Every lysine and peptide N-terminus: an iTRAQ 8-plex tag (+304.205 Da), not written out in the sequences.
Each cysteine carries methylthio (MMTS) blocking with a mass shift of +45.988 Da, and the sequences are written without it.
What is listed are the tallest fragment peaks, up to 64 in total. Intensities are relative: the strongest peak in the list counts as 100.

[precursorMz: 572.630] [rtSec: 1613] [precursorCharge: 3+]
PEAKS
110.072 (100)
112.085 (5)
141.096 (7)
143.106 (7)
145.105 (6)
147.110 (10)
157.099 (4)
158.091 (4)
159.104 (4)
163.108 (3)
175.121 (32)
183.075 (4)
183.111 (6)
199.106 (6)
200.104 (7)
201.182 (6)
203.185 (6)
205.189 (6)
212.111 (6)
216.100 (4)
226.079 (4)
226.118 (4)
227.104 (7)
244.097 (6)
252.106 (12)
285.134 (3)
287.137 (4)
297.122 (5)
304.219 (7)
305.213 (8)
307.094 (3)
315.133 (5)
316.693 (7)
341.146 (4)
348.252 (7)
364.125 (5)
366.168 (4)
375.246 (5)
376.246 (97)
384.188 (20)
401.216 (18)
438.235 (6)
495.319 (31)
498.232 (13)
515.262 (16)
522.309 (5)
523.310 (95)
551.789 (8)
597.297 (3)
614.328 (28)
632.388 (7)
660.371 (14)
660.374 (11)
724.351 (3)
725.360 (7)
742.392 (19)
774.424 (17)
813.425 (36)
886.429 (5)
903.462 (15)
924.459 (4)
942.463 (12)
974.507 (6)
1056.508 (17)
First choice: AFHNEAQVNPER
How sure: almost certain, 99%
Other candidates: n/a
Modifications: only the fixed ones
Formula: C67[13C]7H114N23[15N]O23
Theoretical neutral mass: 1714.8694 Da
Share of listed intensity explained: 79%
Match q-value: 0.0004
Protein match: T-complex protein 1 subunit alpha (TCP1, P17987)
Taxon: Homo sapiens
Stretches of unproven order: P10-E11
Fragment assignments: {"y1": 175.121, "y3": 401.216, "y4": 515.262, "y5": 614.328, "y6": 742.392, "y7": 813.425, "y8": 942.463, "y9": 1056.508, "y10++": 597.297, "b1": 376.246, "b2": 523.310, "b3": 660.374, "b4": 774.424, "b5": 903.462, "b6": 974.507, "b7++": 551.789, "y1-NH3": 158.091, "y2-NH3": 287.137, "y3-NH3": 384.188, "y4-NH3": 498.232, "y6-NH3": 725.360, "y8-H2O": 924.459, "b5-NH3": 886.429, "a1": 348.252, "a2": 495.319, "a3": 632.388, "AQ internal": 200.104, "PE internal": 227.104, "FH internal": 285.134, "NEA-H2O internal": 297.122, "NEA internal": 315.133, "NPE internal": 341.146, "immonium H": 110.072, "intact tag": 305.213}

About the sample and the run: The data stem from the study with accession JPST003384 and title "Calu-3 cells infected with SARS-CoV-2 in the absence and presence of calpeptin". Sample: Homo sapiens. Recorded for this sample: strain: Calu-3; material: cells. Cleaved with trypsin. Recorded on TripleTOF 5600.